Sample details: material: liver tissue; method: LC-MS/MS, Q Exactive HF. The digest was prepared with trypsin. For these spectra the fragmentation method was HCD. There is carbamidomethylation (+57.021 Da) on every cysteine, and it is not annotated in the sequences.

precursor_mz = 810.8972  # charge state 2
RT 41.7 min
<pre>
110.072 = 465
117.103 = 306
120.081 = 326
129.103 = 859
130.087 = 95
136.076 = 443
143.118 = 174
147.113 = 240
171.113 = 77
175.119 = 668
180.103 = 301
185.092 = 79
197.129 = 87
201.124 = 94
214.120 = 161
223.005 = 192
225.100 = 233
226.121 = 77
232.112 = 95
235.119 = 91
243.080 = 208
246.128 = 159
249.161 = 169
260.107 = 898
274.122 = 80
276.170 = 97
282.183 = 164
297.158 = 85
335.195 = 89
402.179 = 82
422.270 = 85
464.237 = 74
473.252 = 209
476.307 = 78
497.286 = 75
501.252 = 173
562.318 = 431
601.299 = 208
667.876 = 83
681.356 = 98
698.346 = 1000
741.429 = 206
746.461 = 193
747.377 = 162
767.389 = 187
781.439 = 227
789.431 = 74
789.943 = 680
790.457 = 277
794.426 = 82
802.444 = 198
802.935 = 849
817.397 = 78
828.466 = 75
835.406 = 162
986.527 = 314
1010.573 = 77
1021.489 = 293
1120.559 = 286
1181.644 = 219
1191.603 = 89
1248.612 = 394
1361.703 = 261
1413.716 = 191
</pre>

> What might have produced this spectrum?
  VCIGAVWHPHETSK (90%)

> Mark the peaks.
147.113 -> y1 | 335.195 -> y3 | 464.237 -> y4 | 601.299 -> y5 | 698.346 -> y6 | 835.406 -> y7 | 1021.489 -> y8 | 1120.559 -> y9 | 1191.603 -> y10 | 1248.612 -> y11 | 1361.703 -> y12 | 681.356 -> y12^2 | 260.107 -> b2 | 501.252 -> b5 | 129.103 -> y1-18 | 130.087 -> y1-17 | 817.397 -> y7-18 | 232.112 -> a2 | 402.179 -> internal CIGA | 110.072 -> imm H

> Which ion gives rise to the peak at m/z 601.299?
m/z 601.299 = y5; the last 5 residues (HETSK), charge 1+.

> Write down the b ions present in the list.
b2 and b5.